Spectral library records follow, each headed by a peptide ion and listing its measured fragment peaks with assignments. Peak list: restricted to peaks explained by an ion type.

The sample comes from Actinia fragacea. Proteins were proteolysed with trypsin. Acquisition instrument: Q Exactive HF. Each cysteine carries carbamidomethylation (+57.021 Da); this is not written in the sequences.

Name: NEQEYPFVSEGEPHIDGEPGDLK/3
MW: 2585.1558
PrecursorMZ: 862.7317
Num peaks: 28
101.071 38 Imm-Q
120.080 22 Imm-F
129.102 19 y1-H2O+
136.075 33 Imm-Y
147.113 25 y1+
216.097 40 a2+
217.133 23 PF-CO internal
240.097 20 EQ-H2O internal
244.092 47 b2+
245.128 45 PF internal
258.108 43 EQ internal
260.196 51 y2+
344.195 20 PFV internal
372.150 51 b3+
421.170 17 QEY internal
501.192 59 b4+
529.296 89 y5+
589.293 18 y11++
715.360 29 y7+
790.364 32 y15++
830.385 32 y8+
943.471 24 y9+
961.955 100 y18++
1043.484 25 y19++
1043.993 35 y19++ isotope
1177.580 80 y11+
1363.641 23 y13+
1579.720 25 y15+
Probability: 0.90

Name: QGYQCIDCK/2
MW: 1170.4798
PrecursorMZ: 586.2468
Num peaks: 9
101.071 22 a1+
129.102 100 y1-H2O+
130.086 19 y1-NH3+
133.043 13 Imm-C(cam)
136.075 53 Imm-Y
147.112 38 y1+
307.142 29 y2+
422.169 12 y3+
695.282 12 y5+
Probability: 0.99